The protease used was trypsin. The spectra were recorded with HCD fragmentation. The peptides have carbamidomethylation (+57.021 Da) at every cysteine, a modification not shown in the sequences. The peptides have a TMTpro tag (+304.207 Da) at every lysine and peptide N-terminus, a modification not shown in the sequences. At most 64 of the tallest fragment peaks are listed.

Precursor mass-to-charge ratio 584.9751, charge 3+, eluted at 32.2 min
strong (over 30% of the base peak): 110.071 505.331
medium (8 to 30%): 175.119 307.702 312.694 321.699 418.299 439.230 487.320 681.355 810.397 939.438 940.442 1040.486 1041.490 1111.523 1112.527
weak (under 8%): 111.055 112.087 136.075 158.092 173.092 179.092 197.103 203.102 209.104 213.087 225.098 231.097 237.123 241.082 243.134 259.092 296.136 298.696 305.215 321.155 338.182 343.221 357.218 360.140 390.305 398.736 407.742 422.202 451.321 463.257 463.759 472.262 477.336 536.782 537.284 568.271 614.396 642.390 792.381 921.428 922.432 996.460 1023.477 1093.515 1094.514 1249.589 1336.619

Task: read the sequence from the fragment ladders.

Precursor record: m/z 584.9751 | charge 3+ | neutral mass 1751.903 Da.

y series from the C-terminal end, starting value H2O + H+ (19.018):
y1 175.119: +156.101 = R
y2 338.182: +163.063 = Y
y3 439.230: +101.048 = T
y4 568.271: +129.041 = E
y5 681.355: +113.084 = L/I
y6 810.397: +129.042 = E
y7 939.438: +129.041 = E
y8 1040.486: +101.048 = T
y9 1111.523: +71.037 = A
Gap from the last y ion to MH+: 641.39 = residues not identified by this step

b fragments, read from the N-terminus, starting with one proton (1.007):
b1 418.299: +417.292 = L/I with the terminal +304.21
b2 505.331: +87.032 = S
b3 642.390: +137.059 = H

We match the spectrum to ISHATEELETYR, calculated mass 1751.901 Da. The steps do not tell L from I, so the letters chosen there are not shown by the ladders.

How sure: very high, 99%
Marked peaks: immonium H 110.07, b2 505.33, b3^2+ 321.70, y8 13C 1041.49, b1 418.30, y8 1040.49, y1 175.12, y5 681.36, b2-H2O 487.32, y7 13C 940.44, y6 810.40, y7 939.44, b3-H2O^2+ 312.69, y9 1111.52, y3 439.23, y4 568.27, b4^2+ 357.22, b3 642.39, immonium Y 136.08, b5-H2O^2+ 398.74, a1 390.31, b7^2+ 13C 537.28, y2-NH3 321.16, y1-NH3 158.09, TE internal 231.10, b5^2+ 407.74, cleaved tag 305.22, SH-CO internal 197.10, a3 614.40, b7^2+ 536.78, y2 338.18, TEE internal 360.14, SH internal 225.10, b6^2+ 472.26, HA internal 209.10, a2 477.34, EE internal 259.09, TE-CO internal 203.10, y6-H2O 792.38, y7-H2O 921.43, EL internal 243.13, y3-NH3 422.20, b6-H2O^2+ 13C 463.76, AT internal 173.09, y9-H2O 1093.52, b6-H2O^2+ 463.26, SHA internal 296.14, EE-H2O internal 241.08, immonium R-NH3 112.09, TE-H2O internal 213.09